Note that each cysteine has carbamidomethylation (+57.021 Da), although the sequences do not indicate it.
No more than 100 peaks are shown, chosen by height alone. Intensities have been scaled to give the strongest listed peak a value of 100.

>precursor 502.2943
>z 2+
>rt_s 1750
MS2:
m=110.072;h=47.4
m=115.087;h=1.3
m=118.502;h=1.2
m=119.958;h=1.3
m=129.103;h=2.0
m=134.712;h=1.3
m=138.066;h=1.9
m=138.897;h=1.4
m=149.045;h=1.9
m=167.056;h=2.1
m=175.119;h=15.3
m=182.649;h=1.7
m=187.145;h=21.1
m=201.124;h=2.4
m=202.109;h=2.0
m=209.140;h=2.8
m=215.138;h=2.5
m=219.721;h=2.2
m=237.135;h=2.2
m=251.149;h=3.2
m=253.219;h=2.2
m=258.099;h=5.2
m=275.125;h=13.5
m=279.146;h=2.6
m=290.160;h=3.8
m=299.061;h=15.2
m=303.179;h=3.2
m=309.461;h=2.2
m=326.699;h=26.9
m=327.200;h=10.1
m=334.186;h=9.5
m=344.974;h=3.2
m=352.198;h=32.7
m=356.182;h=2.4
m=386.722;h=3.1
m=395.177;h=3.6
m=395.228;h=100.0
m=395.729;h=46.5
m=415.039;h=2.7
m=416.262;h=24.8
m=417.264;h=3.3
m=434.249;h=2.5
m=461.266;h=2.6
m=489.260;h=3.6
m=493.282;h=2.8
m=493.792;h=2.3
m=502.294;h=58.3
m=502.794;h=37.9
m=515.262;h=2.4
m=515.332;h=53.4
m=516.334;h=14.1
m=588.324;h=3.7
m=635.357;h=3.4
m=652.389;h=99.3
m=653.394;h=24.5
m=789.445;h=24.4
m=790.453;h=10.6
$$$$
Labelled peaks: 175.119 = y1 +R; 303.179 = y2 +Q; 416.262 = y3 +L; 515.332 = y4 +V; 652.389 = y5 +H; 326.699 = y5++; 789.445 = y6 +H; 395.228 = y6++; 215.138 = b2 +TL; 352.198 = b3 +H; 489.260 = b4 +H; 588.324 = b5 +V; 635.357 = y5-NH3; 334.186 = b3-H2O; 187.145 = a2; 461.266 = a4; 493.282 = prec-H2O++; 502.294 = prec++; 209.140 = int HV-CO; 237.135 = int HV; 251.149 = int LH; 275.125 = int HH; 110.072 = imm(H); 327.200 = y5++ 13C; 395.729 = y6++ 13C; 417.264 = y3 13C; 502.794 = prec++ 13C; 516.334 = y4 13C; 653.394 = y5 13C; 790.453 = y6 13C
Likeliest peptide: TLHHVLQR (0.99)
Modified residues: none; Share of listed intensity explained: 90%; Source protein: Pyridoxal kinase (PDXK, O00764); Order not shown by the fragments: T1-L2

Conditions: Source species: Homo sapiens. Frag. method: HCD.